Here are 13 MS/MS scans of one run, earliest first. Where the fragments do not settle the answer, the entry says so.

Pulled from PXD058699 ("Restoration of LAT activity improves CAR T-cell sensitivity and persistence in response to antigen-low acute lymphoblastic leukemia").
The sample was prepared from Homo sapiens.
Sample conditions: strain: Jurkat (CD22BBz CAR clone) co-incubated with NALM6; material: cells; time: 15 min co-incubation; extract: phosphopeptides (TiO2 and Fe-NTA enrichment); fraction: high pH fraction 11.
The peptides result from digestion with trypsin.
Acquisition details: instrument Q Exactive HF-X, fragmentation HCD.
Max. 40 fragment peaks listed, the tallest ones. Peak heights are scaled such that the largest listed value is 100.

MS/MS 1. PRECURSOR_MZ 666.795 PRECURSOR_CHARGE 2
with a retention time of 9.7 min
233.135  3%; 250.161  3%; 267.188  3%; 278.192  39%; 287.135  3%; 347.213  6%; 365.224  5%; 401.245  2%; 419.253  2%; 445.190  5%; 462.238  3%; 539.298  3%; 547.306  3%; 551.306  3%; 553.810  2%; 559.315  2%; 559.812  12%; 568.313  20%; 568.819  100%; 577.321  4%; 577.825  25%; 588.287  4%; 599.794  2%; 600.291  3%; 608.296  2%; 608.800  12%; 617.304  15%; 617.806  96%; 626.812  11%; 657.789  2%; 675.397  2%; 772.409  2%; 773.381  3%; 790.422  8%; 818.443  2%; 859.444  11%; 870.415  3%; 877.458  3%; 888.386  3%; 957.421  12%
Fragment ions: 278.19 y2 +PR[Label:13C(6)], 445.19 y3 +S[Phospho], 250.16 b2 +SR[Label:13C(6)], 347.21 y3-H3PO4, 462.24 y4-H3PO4, 233.14 b2-NH3, 675.40 b6-H3PO4, 790.42 b7-H3PO4, 957.42 b8-H3PO4, 617.81 precursor-H3PO4(2+), 657.79 precursor-H2O(2+)
Plausible peptides:
1. SR[Label:13C(6)]S[Phospho]SHK[Label:2H(4)]DS[Phospho]PR[Label:13C(6)]	moderate, 70%
2. SR[Label:13C(6)]SS[Phospho]HK[Label:2H(4)]DS[Phospho]PR[Label:13C(6)]	very low, 25%
The doubt is over which residue is modified.
Species: Homo sapiens

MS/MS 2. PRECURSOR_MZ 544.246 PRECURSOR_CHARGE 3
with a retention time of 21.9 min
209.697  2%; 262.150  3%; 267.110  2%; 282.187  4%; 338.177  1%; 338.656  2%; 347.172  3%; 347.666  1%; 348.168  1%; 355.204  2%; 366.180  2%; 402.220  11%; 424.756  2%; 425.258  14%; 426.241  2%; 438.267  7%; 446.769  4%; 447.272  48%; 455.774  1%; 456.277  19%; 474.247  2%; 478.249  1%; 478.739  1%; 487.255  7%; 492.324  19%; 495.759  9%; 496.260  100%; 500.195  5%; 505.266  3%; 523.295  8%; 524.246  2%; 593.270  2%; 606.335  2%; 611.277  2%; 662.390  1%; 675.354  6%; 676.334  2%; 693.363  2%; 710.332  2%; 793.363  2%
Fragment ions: 355.20 y3 +SSR[Label:13C(6)], 426.24 y4 +A, 523.30 y5 +P, 262.15 y5(2+), 267.11 b2 +HE, 366.18 b3 +V, 524.25 b5 +SA, 611.28 b6 +S, 606.34 y6-H3PO4, 693.36 y7-H3PO4, 348.17 b3-H2O, 593.27 b6-H2O, 347.67 b7-H2O(2+), 338.18 a3
Plausible peptides:
1. HEVSASTQST[Phospho]PASSR[Label:13C(6)]	low, 55%
2. HEVSASTQS[Phospho]TPASSR[Label:13C(6)]	very low, 25%
3. HEVSAST[Phospho]QSTPASSR[Label:13C(6)]	very low, 5%
The doubt is over which residue is modified.
Species: Homo sapiens

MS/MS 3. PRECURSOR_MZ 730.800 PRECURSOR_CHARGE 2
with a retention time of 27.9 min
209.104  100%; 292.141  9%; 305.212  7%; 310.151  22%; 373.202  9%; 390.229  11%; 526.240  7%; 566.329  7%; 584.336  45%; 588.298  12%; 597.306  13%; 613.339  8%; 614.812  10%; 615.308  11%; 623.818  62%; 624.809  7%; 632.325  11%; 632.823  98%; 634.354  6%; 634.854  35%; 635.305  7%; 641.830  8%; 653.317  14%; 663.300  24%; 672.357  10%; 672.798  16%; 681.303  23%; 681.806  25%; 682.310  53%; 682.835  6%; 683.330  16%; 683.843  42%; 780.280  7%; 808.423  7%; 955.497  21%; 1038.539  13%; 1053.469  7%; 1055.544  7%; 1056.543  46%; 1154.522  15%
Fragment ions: 780.28 y6, 209.10 b2 +AH, 310.15 b3 +T, 681.30 b6 +FSH, 682.31 y6-H3PO4, 1053.47 y9-H3PO4, 1154.52 y10-H3PO4, 292.14 b3-H2O, 526.24 b5-H2O, 663.30 b6-H2O, 653.32 a6, 681.81 precursor-H3PO4(2+)
Plausible peptides:
1. AHTFSHPPS[Phospho]S[Phospho]TK[Label:2H(4)]	very low, 30%
2. AHTFSHPPS[Phospho]ST[Phospho]K[Label:2H(4)]	very low, 20%
3. AHTFSHPPSS[Phospho]T[Phospho]K[Label:2H(4)]	very low, 15%
4. something unlisted	very low, 35%
The doubt is over which residue is modified.

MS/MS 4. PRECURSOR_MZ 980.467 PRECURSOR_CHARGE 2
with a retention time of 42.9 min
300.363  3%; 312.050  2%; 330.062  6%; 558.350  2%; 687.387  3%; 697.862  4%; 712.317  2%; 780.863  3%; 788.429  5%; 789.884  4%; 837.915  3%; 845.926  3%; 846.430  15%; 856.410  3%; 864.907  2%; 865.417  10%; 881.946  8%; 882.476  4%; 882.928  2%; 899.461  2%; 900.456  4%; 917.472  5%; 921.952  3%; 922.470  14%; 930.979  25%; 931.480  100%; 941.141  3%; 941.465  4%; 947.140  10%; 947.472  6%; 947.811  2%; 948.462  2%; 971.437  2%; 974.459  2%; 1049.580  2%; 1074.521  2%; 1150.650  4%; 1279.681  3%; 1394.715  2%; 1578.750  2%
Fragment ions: 558.35 y4, 687.39 y5 +E, 788.43 y6 +T, 917.47 y7 +E, 1049.58 y8 +K[Label:2H(4)], 1150.65 y9 +T, 1279.68 y10 +E, 1394.72 y11 +D, 697.86 y11(2+), 899.46 y7-H2O, 900.46 y7-NH3, 1578.75 y13-H3PO4, 789.88 y13-H3PO4(2+), 846.43 y14-H3PO4(2+), 881.95 y15-H3PO4(2+), 712.32 b7-H3PO4, 1074.52 b10-H3PO4, 856.41 b15-H3PO4(2+), 931.48 precursor-H3PO4(2+)
Plausible peptides:
1. VALS[Phospho]DDETK[Label:2H(4)]ETENMR[Label:13C(6)]K[Label:2H(4)]	very high, 99%
Modified residues: phosphorylation on S4, a SILAC label on K9, a heavy SILAC label on R15 and a SILAC label on K16
Matched intensity: 61%
Species: Homo sapiens

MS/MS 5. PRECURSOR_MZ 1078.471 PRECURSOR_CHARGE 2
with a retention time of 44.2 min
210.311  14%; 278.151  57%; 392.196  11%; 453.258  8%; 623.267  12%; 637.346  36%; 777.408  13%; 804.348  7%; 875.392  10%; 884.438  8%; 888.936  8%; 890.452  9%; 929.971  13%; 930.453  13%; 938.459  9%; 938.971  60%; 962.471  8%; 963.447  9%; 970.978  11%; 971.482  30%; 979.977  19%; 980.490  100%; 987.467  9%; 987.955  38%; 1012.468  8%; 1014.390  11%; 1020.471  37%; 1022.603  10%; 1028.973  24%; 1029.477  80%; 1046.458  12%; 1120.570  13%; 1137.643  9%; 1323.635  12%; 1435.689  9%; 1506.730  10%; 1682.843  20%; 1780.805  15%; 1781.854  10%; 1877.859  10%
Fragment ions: 453.26 y4, 637.35 y6 +PS, 804.35 y7 +S[Phospho], 875.39 y8 +A, 1120.57 y10 +IK[Label:2H(4)], 1435.69 y13 +AED, 1506.73 y14 +A, 1780.81 y16 +NC[Carbamidomethyl], 1877.86 y17 +P, 987.96 y18(2+) +P, 777.41 y8-H3PO4, 1022.60 y10-H3PO4, 1137.64 y11-H3PO4, 1682.84 y16-H3PO4, 890.45 y17-H3PO4(2+), 938.97 y18-H3PO4(2+), 278.15 b3-H3PO4, 392.20 b4-H3PO4, 623.27 b6-H3PO4, 1029.48 precursor-H3PO4(2+)
Plausible peptides:
1. T[Phospho]PPNC[Carbamidomethyl]AAEDIK[Label:2H(4)]AS[Phospho]PSSTNK[Label:2H(4)]	very high, 99%
Modified residues: phosphorylation on T1, carbamidomethylation on C5, a SILAC label on K11, phosphorylation on S13 and a SILAC label on K19
Matched intensity: 54%
Species: Homo sapiens

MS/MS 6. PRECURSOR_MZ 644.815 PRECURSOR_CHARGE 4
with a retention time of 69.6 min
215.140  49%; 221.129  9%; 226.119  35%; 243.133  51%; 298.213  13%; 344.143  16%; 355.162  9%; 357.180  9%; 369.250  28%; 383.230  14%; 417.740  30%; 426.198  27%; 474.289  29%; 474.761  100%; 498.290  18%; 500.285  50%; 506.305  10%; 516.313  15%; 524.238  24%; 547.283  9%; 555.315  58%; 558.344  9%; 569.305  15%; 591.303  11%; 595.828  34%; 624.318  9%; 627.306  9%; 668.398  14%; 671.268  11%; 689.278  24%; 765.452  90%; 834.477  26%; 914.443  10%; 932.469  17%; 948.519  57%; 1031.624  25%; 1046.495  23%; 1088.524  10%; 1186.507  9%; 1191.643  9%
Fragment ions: 474.29 y4, 1031.62 y9, 516.31 y9(2+), 1191.64 y10 +C[Carbamidomethyl], 344.14 b2 +R[Label:13C(6)]T[Phospho], 689.28 b5 +PTM[Oxidation], 524.24 b4-H2O, 591.30 b5-H3PO4, 671.27 b5-H2O
Plausible peptides:
1. R[Label:13C(6)]T[Phospho]PTM[Oxidation]PQEEAAAC[Carbamidomethyl]PPHILPPEK[Label:2H(4)]	low, 60%
2. something unlisted	low, 40%

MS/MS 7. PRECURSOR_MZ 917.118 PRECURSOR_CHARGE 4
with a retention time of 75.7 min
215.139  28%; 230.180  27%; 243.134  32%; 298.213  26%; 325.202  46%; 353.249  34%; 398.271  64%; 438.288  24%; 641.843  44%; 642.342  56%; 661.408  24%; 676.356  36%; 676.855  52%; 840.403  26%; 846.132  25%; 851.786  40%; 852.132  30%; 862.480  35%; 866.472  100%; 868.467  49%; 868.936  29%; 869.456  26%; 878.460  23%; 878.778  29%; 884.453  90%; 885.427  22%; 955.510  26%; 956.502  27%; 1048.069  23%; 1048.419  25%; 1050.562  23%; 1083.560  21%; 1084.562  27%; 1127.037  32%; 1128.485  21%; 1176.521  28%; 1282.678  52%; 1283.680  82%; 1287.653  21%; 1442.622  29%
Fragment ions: 325.20 y3 +SSK[Label:2H(4)], 438.29 y4 +L, 862.48 y7 +WTH, 298.21 b3 +IAL
Plausible peptides:
1. IALES[Phospho]EGR[Label:13C(6)]PEEQM[Oxidation]ESDNC[Carbamidomethyl]S[Phospho]GGDDDWTHLSSK[Label:2H(4)]	very low, 20%
2. IALES[Phospho]EGR[Label:13C(6)]PEEQM[Oxidation]ES[Phospho]DNC[Carbamidomethyl]SGGDDDWTHLSSK[Label:2H(4)]	very low, 15%
3. IALESEGR[Label:13C(6)]PEEQM[Oxidation]ES[Phospho]DNC[Carbamidomethyl]S[Phospho]GGDDDWTHLSSK[Label:2H(4)]	very low, 10%
4. something unlisted	low, 55%
The doubt is over which residue is modified.

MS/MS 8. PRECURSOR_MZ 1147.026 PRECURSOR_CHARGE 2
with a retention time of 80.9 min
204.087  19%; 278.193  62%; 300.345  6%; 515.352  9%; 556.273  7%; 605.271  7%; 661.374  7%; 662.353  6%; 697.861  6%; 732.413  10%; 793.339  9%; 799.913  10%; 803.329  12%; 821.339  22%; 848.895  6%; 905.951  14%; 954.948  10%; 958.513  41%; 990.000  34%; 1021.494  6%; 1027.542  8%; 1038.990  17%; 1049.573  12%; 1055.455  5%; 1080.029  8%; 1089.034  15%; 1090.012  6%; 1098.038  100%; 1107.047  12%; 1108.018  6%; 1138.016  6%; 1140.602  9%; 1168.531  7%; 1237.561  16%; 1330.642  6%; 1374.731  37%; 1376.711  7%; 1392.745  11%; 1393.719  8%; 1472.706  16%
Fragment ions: 661.37 y5, 732.41 y6 +A, 958.51 y8 +PE, 1472.71 y12, 848.90 y14(2+) +SH, 954.95 y16(2+) +PD, 1038.99 y18(2+) +PA, 821.34 b8, 1055.46 b10 +PH, 1168.53 b11 +L, 1027.54 y9-H3PO4, 1140.60 y10-H3PO4, 1374.73 y12-H3PO4, 799.91 y14-H3PO4(2+), 905.95 y16-H3PO4(2+), 990.00 y18-H3PO4(2+), 803.33 b8-H2O, 1237.56 b12-H3PO4, 1098.04 precursor-H3PO4(2+), 1138.02 precursor-H2O(2+), 605.27 internal PAPDSH
Plausible peptides:
1. SEPAPDSHPHLS[Phospho]PEALGYFR[Label:13C(6)]	high, 90%
Modified residues: phosphorylation on S12 and a heavy SILAC label on R20
Matched intensity: 64%
Species: Homo sapiens

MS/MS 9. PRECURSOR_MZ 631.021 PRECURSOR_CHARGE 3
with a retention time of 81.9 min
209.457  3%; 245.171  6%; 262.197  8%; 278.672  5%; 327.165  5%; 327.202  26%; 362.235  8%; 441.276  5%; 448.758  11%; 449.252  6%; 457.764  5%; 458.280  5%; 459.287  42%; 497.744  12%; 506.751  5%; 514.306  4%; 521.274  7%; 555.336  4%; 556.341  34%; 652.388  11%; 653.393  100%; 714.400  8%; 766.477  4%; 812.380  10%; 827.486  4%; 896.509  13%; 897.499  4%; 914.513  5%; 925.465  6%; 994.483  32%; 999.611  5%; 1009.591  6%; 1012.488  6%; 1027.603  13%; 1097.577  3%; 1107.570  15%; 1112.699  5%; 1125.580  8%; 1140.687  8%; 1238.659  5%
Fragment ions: 362.24 y4, 459.29 y5 +P, 556.34 y6 +P, 278.67 y6(2+), 653.39 y7 +P, 327.20 y7(2+), 766.48 y8 +L, 262.20 b2 +VR[Label:13C(6)], 812.38 b8, 925.47 b9 +L, 1012.49 b10 +S, 506.75 b10(2+), 1125.58 b11 +L, 1238.66 b12 +L, 245.17 b2-NH3, 714.40 b8-H3PO4, 827.49 b9-H3PO4, 914.51 b10-H3PO4, 994.48 b10-H2O, 457.76 b10-H3PO4(2+), 497.74 b10-H2O(2+), 1027.60 b11-H3PO4, 1107.57 b11-H2O, 514.31 b11-H3PO4(2+), 1140.69 b12-H3PO4, 1097.58 a11
Plausible peptides:
1. VR[Label:13C(6)]PAS[Phospho]TGGLSLLPPPPGGK[Label:2H(4)]	moderate, 65%
2. VR[Label:13C(6)]PAST[Phospho]GGLSLLPPPPGGK[Label:2H(4)]	very low, 30%
The doubt is over which residue is modified.
Species: Homo sapiens

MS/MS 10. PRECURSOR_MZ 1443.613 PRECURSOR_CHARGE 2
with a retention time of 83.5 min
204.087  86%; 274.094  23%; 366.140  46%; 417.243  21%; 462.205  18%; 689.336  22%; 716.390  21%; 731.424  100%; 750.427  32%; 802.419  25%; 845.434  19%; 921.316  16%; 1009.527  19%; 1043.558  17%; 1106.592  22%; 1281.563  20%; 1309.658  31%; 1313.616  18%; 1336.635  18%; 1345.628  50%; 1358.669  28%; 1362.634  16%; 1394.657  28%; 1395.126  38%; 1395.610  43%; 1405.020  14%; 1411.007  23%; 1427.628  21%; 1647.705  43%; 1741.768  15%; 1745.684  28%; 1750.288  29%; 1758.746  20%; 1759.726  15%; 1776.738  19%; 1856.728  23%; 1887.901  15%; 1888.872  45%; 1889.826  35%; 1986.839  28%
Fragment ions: 417.24 y3 +HEK[Label:2H(4)], 716.39 y6 +GEI, 845.43 y7 +E, 689.34 b7, 802.42 b8 +I, 1043.56 b10 +LQ, 1745.68 y15-H3PO4, 1986.84 y17-H3PO4
Plausible peptides:
1. VQSGM[Oxidation]GLILQGYES[Phospho]GS[Phospho]EEEGEIHEK[Label:2H(4)]	low, 60%
2. VQSGM[Oxidation]GLILQGY[Phospho]ESGS[Phospho]EEEGEIHEK[Label:2H(4)]	very low, 20%
3. VQSGM[Oxidation]GLILQGY[Phospho]ES[Phospho]GSEEEGEIHEK[Label:2H(4)]	very low, 10%
The doubt is over which residue is modified.
Species: Homo sapiens

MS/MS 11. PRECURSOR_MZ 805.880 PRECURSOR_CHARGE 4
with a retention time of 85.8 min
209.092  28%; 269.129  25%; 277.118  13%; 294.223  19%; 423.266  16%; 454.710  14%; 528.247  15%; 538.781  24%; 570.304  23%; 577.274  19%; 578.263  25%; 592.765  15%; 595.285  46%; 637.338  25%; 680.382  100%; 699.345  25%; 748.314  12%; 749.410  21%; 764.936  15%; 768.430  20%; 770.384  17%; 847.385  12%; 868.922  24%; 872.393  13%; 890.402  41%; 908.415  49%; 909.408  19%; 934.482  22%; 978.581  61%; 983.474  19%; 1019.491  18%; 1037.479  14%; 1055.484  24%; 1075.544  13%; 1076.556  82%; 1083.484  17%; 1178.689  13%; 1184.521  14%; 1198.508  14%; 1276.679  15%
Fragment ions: 680.38 y6, 847.39 y7 +S[Phospho], 1076.56 y9 +PK[Label:2H(4)], 538.78 y9(2+), 1276.68 y11 +TV, 868.92 y15(2+), 983.47 y17(2+) +TQ, 595.29 b5, 908.42 b8 +PDT, 454.71 b8(2+), 1055.48 b9 +F, 528.25 b9(2+), 1184.52 b10 +E, 592.77 b10(2+), 749.41 y7-H3PO4, 978.58 y9-H3PO4, 1178.69 y11-H3PO4, 934.48 y17-H3PO4(2+), 577.27 b5-H2O, 578.26 b5-NH3, 890.40 b8-H2O, 1037.48 b9-H2O, 277.12 internal FE
Plausible peptides:
1. QSHLEPDTFEATQDDMVTVPK[Label:2H(4)]S[Phospho]PPAYAR[Label:13C(6)]	high, 90%
Modified residues: a SILAC label on K21, phosphorylation on S22 and a heavy SILAC label on R28
Matched intensity: 68%
Species: Homo sapiens

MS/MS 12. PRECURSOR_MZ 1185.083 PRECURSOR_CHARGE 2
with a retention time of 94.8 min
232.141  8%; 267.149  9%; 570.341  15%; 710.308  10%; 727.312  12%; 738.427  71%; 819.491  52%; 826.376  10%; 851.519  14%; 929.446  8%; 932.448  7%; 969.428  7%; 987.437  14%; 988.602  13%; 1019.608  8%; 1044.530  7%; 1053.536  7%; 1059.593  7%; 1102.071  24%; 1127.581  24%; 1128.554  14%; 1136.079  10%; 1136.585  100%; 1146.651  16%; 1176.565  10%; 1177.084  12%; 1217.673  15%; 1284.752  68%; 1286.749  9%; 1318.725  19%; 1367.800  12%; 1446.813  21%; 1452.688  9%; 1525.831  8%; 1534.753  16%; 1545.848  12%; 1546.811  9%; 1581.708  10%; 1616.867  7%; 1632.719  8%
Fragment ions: 819.49 y8, 1019.61 y10 +SL, 1284.75 y13 +PPA, 1367.80 y14-H3PO4, 1525.83 y16-H3PO4, 987.44 b12-H3PO4, 1452.69 b17-H3PO4, 1136.08 precursor-H3PO4(2+), 1176.57 precursor-NH3(2+)
Plausible peptides:
1. GDGGSTTGLSAT[Phospho]PPASLPGSLTNVK[Label:2H(4)]	low, 45%
2. GDGGSTTGLS[Phospho]ATPPASLPGSLTNVK[Label:2H(4)]	very low, 10%
3. something unlisted	low, 45%
The doubt is over which residue is modified.

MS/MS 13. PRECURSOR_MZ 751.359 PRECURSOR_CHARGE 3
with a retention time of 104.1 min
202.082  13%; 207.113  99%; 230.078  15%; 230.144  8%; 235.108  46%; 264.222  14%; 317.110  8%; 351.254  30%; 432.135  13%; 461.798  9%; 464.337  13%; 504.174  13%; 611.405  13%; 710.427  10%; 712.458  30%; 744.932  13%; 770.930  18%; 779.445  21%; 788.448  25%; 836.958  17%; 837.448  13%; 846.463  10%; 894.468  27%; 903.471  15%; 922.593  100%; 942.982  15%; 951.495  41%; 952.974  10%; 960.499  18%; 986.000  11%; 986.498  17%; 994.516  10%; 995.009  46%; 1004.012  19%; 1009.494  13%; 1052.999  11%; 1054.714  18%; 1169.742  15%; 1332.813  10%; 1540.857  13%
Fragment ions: 264.22 y2 +LK[Label:2H(4)], 351.25 y3 +S, 464.34 y4 +L, 611.41 y5 +F, 712.46 y6 +T, 922.59 y8 +PI, 461.80 y8(2+), 1054.71 y9 +K[Label:2H(4)], 1169.74 y10 +D, 1332.81 y11 +Y, 710.43 y12(2+) +S, 837.45 y14(2+) +SS[Phospho], 1009.49 y17(2+) +NDD, 1053.00 y18(2+) +S, 235.11 b2 +FS, 744.93 y13-H3PO4(2+), 788.45 y14-H3PO4(2+), 903.47 y16-H3PO4(2+), 960.50 y17-H3PO4(2+), 1004.01 y18-H3PO4(2+), 207.11 a2, 202.08 internal SN, 230.08 internal ND, 317.11 internal SND, 432.14 internal SNDD
Plausible peptides:
1. FSNDDSS[Phospho]SYDK[Label:2H(4)]PITFLSLK[Label:2H(4)]	moderate, 80%
2. FSNDDSSS[Phospho]YDK[Label:2H(4)]PITFLSLK[Label:2H(4)]	very low, 10%
3. FSNDDS[Phospho]SSYDK[Label:2H(4)]PITFLSLK[Label:2H(4)]	very low, 10%
The doubt is over which residue is modified.
Species: Homo sapiens